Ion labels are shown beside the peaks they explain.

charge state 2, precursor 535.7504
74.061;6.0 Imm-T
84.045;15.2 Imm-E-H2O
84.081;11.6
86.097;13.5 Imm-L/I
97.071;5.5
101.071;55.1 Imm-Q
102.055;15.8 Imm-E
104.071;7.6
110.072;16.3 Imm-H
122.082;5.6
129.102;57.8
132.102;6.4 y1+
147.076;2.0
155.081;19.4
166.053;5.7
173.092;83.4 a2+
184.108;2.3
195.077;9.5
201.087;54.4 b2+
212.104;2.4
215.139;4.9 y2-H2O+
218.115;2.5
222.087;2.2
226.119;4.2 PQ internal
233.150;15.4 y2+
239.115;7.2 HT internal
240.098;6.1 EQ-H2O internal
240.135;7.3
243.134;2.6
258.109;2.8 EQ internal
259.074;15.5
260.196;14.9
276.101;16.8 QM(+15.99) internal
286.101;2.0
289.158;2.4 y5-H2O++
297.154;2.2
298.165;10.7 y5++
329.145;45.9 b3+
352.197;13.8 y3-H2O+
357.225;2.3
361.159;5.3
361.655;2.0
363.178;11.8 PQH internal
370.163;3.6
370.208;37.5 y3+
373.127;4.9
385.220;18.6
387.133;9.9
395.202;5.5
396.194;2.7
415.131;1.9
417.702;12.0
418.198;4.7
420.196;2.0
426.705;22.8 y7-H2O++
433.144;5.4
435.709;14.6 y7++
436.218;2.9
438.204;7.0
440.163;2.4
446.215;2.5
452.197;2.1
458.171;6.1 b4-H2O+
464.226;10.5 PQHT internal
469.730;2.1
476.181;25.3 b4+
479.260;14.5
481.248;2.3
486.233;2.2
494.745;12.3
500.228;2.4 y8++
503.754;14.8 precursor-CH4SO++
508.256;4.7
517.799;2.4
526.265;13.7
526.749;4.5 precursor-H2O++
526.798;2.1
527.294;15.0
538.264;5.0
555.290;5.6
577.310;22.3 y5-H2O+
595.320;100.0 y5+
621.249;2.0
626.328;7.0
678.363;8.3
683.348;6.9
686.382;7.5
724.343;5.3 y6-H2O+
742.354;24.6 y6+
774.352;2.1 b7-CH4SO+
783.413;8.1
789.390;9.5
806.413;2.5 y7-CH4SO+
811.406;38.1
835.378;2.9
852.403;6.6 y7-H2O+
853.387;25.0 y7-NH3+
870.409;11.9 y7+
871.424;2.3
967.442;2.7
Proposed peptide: AEQM(+15.99)PQHTL
ID confidence: 0.99
Next best: none
Molecular formula: C44H71N13O16S
Calculated monoisotopic mass: 1069.4862 Da
Protein: Chromodomain-helicase-DNA-binding protein 9 (CHD9, Q3L8U1)
Species: Homo sapiens
Observed mass: 1069.486 Da

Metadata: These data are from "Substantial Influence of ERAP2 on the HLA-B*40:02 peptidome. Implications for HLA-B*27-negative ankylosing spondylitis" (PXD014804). The sample was taken from Homo sapiens. The peptides were measured without protease digestion. Spectra were recorded on Q Exactive using HCD fragmentation.